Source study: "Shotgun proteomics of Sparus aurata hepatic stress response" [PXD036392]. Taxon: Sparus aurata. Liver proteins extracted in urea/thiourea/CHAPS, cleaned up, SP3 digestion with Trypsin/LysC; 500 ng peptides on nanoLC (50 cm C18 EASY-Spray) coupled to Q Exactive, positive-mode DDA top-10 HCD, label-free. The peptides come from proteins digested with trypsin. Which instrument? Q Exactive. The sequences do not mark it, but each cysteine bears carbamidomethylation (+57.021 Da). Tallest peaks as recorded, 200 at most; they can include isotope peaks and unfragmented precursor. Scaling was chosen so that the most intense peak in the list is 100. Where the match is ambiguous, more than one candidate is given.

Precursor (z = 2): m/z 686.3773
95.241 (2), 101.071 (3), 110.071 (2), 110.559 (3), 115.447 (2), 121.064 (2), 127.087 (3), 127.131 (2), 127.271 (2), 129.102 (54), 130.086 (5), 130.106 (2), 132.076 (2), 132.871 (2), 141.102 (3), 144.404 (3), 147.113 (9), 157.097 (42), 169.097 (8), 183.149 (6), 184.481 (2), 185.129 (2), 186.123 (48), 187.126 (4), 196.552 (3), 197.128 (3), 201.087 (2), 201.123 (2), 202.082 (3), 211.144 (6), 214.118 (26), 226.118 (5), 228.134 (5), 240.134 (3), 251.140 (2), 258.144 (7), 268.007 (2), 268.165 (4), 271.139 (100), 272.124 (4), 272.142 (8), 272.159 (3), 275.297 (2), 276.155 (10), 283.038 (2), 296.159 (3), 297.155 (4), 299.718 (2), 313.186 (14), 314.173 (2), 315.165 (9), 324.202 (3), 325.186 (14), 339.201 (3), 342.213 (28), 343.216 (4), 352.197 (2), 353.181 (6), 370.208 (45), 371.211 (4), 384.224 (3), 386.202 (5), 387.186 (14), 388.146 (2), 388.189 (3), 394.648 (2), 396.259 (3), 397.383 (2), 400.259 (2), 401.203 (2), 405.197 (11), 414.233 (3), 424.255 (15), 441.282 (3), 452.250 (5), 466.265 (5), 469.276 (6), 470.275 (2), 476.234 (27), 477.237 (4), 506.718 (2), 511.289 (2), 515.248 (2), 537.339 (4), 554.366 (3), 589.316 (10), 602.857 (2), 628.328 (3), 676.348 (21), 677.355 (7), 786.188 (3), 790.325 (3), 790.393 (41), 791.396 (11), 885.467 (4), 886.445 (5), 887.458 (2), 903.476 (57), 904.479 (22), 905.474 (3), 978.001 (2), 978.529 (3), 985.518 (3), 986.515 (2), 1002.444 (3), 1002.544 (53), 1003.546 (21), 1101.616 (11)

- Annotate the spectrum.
  147.113 = y1 +K, 276.155 = y2 +E, 405.197 = y3 +E, 476.234 = y4 +A, 589.316 = y5 +L, 676.348 = y6 +S, 790.393 = y7 +N, 903.476 = y8 +L, 1002.544 = y9 +V, 1101.616 = y10 +V, 157.097 = b2 +GV, 271.139 = b3 +N, 370.208 = b4 +V, 469.276 = b5 +V, 130.086 = y1-NH3, 258.144 = y2-H2O, 387.186 = y3-H2O, 885.467 = y8-H2O, 886.445 = y8-NH3, 985.518 = y9-NH3, 352.197 = b4-H2O, 353.181 = b4-NH3, 129.102 = a2, 342.213 = a4, 441.282 = a5, 185.129 = internal-LA, 186.123 = internal-VN-CO, 201.087 = internal-AE, 201.123 = internal-SL, 202.082 = internal-NS, 214.118 = internal-VN, 228.134 = internal-LN, 272.159 = internal-SLA, 296.159 = internal-LAE-H2O, 297.155 = internal-LNS-H2O, 313.186 = internal-VNV, 314.173 = internal-LAE, 315.165 = internal-LNS, 386.202 = internal-NSLA, 401.203 = internal-SLAE, 414.233 = internal-VLNS, 130.106 = a2 iso1, 187.126 = internal-VN-CO iso1, 272.142 = b3 iso1, 343.216 = a4 iso1, 371.211 = b4 iso1, 388.189 = y3-H2O iso1, 470.275 = b5 iso1, 477.237 = y4 iso1, 677.355 = y6 iso1, 791.396 = y7 iso1, 904.479 = y8 iso1, 986.515 = y9-NH3 iso1, 1003.546 = y9 iso1

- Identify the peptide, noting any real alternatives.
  {"GVNVVLNSLAEEK": "99%"}

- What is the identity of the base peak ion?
  The m/z 271.139 peak is b3, meaning the first 3 residues (GVN), charge 1+.

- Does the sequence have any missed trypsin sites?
  There are none.

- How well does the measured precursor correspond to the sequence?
  Error in ppm: -0.4 (calculated m/z 686.3775).

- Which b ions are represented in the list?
  b2, b3, b4 and b5.